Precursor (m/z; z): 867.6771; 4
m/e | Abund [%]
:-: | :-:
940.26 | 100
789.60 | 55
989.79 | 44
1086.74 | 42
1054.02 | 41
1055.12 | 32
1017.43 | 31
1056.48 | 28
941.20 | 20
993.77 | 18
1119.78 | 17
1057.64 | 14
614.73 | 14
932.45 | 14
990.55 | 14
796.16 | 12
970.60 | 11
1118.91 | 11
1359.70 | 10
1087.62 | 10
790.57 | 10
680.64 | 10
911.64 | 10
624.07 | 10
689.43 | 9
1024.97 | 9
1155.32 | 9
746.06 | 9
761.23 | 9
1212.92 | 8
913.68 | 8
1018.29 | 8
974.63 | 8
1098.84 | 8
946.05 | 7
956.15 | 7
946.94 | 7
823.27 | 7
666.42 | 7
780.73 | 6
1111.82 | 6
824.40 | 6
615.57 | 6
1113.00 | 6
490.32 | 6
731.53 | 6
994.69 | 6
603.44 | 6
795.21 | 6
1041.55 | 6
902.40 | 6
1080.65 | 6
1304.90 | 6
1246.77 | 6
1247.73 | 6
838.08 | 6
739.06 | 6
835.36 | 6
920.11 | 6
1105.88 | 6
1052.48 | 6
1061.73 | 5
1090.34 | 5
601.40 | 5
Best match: LPVSYIFSHDSLMVGEDGPTHEPVEQLAMLR (prob. 0.99)
Modified residues: none
Chemical formula: C154H239N39O48S2
Explained intensity: 56%
Organism: Mesomycoplasma hyopneumoniae
Annotated peaks:
490.32  y(4)
603.44  y(5)
624.07  b(11)²⁺
680.64  b(12)²⁺
731.53  y(6)
746.06  b(13)²⁺
761.23  y(13)²⁺
789.60  y(14)²⁺
911.64  y(16)²⁺
932.45  y(25)³⁺
940.26  y(17)²⁺
946.05  b(17)²⁺
974.63  b(18)²⁺
989.79  y(18)²⁺
993.77  b(27)³⁺
1017.43  b(28)³⁺
1056.48  y(9)
1057.64  y(9)+i
1086.74  y(29)³⁺
1111.82  y(20)²⁺
1118.91  y(30)³⁺
1155.32  y(21)²⁺
1212.92  y(22)²⁺
1359.70  b(12)

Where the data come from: Organisms in this study: Mesomycoplasma hyopneumoniae 232 and Mycoplasma feriruminatoris. Sample conditions: strain: 232; material: cells; medium: Hayflick medium without glucose with 0.5% sodium pyruvate; time: 48 h growth. Enzyme used for proteolysis: trypsin. Setup: LTQ Orbitrap Velos, CID. Low-resolution MS/MS; allow 0.5 m/z on fragment masses.